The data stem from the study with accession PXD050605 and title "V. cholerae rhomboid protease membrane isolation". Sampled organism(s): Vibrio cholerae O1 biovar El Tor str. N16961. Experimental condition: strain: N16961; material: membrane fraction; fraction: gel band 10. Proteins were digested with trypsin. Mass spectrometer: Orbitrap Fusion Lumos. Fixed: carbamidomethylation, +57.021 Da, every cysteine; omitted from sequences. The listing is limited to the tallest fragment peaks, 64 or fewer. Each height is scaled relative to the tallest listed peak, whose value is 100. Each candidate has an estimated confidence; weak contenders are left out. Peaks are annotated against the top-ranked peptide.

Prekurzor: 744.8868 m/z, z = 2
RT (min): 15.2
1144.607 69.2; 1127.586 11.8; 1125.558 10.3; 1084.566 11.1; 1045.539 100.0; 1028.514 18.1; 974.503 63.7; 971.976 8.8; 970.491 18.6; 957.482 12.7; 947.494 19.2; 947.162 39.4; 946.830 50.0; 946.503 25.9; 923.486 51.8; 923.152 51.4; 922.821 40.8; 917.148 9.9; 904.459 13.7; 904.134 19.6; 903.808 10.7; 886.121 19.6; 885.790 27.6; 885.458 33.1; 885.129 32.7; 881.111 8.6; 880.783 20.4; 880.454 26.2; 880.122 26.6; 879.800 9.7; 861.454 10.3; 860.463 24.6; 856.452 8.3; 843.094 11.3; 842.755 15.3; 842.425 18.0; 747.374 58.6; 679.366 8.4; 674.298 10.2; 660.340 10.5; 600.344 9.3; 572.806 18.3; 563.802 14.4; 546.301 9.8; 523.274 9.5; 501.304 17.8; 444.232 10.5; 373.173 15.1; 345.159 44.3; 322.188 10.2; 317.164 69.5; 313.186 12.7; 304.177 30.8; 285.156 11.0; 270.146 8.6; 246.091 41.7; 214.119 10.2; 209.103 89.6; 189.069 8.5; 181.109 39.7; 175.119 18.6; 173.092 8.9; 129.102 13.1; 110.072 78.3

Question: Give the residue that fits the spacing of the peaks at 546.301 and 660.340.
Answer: Here the gap is 114.039, a match for asparagine (N) with its residue mass of 114.043.

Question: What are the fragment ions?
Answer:
1045.539  y9
317.164  a4
1144.607  y10
974.503  y8
747.374  y6
345.159  b4
246.091  b3
860.463  y7
175.119  y1
572.806  y10++
1028.514  y9-NH3
563.802  y10-H2O++
313.186  internal-GGVV
957.482  y8-NH3
1127.586  y10-NH3
285.156  internal-VAN
660.340  y5
444.232  b5
214.119  internal-GGV
546.301  y4
523.274  y9++
189.069  b2
679.366  y13++

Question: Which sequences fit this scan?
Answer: MGGVVANISNQKDR (99%)

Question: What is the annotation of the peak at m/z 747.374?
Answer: The signal at m/z 747.374 is annotated y6: the last 6 residues (SNQKDR), charge 1+.